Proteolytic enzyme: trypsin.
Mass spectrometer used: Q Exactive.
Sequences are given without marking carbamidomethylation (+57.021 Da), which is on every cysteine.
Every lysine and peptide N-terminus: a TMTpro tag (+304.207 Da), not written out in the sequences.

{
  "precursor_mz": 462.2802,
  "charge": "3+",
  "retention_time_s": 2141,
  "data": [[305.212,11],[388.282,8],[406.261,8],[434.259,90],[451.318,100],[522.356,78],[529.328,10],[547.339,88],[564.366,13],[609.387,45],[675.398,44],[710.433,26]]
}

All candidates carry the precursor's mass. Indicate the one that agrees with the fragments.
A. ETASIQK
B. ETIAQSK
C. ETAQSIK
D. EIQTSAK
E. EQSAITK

It's D: EIQTSAK. Counting the matched b and y ions gives 2 for A, 2 for B, 2 for C, 7 for D and 2 for E.

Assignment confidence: 0.99
Fragment assignments:
cleaved tag 305.212
a1+ 406.261
b1+ 434.259
y1+ 451.318
y2+ 522.356
b2-H2O+ 529.328
b2+ 547.339
y3+ 609.387
b3+ 675.398
y4+ 710.433